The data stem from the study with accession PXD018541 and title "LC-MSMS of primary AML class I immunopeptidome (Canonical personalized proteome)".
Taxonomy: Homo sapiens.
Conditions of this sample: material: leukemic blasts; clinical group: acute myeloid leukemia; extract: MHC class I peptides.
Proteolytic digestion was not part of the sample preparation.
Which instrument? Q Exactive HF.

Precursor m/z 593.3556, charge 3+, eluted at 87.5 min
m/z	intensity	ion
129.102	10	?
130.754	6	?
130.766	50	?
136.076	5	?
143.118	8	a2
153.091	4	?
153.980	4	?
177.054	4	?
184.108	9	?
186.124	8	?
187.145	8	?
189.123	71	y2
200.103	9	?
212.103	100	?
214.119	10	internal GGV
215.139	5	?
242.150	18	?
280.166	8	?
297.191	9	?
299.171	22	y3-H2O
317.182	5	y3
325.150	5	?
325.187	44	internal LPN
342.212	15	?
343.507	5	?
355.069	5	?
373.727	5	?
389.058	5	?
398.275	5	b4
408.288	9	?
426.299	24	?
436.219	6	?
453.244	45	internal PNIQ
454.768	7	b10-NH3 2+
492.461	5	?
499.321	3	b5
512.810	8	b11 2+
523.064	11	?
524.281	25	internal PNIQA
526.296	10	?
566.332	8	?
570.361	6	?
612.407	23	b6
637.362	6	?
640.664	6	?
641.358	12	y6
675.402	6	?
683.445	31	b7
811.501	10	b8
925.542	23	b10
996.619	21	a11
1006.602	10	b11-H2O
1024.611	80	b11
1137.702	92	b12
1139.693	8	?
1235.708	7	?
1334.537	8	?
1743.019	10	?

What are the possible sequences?
LGKVTIAQGGVLPNIQAV (prob. 99%)

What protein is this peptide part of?
Histone H2A type 1-D (H2AC7, P20671), residues 98 to 115 (not unique: other genes encoding it, 6).

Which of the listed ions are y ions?
y2, y3 and y6.